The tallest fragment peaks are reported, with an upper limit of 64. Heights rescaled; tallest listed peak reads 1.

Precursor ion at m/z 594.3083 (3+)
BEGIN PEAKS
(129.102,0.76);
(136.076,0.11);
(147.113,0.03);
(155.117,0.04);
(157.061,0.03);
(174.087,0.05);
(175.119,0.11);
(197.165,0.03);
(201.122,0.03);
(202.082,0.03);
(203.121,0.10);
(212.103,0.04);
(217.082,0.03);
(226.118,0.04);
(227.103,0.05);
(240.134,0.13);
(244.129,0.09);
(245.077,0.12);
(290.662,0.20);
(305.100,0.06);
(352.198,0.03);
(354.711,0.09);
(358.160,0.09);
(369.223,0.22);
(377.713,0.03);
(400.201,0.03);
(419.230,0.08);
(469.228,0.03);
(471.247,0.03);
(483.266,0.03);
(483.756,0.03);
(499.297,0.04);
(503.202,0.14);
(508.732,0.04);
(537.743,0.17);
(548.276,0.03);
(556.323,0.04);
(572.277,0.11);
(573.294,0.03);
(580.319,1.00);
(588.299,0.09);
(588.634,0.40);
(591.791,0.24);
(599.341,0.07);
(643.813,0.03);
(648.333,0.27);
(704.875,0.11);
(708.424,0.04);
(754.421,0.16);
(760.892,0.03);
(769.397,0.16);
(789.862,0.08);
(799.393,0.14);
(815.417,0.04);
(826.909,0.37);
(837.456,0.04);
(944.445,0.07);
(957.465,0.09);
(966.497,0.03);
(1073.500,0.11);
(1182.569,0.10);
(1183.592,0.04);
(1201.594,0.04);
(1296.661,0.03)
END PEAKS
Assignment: KDEILSEEEKPNPPR
Estimated probability: 0.99
Could also be: -
Mods: none | Molecular formula: C76H125N21O28 | Backbone bonds with an ion: 13 of 14 | Protein match: Titin (PSYICH_LOCUS13344, A0A9P0D1M7) | Species: Psylliodes chrysocephalus | Precursor neutral mass: 1779.903 Da
Peak annotations: y1 175.119, int LS 201.122, int PN 212.103, int SE 217.082, b2-H2O 226.118, b2-NH3 227.103, b2 244.129, int DE 245.077, y5++ 290.662, y3-NH3 352.198, y6++ 354.711, int DEI 358.160, y3 369.223, y7++ 419.230, b4-NH3 469.228, int DEIL 471.247, y4 483.266, y8++ 483.756, y9++ 548.276, y5 580.319, precursor-H2O+++ 588.299, precursor-NH3+++ 588.634, y10++ 591.791, b5 599.341, y11++ 648.333, y12++ 704.875, y13-NH3++ 760.892, y13++ 769.397, b7 815.417, y14++ 826.909, y7 837.456, b8 944.445, y8 966.497, b9 1073.500, y10 1182.569, b10-H2O 1183.592, b10 1201.594

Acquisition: Biological source: Psylliodes chrysocephalus. Experimental condition: material: whole body, adult females (pool of 4). Enzymatic digestion was performed using trypsin. Instrument: Q Exactive (fragmentation by HCD).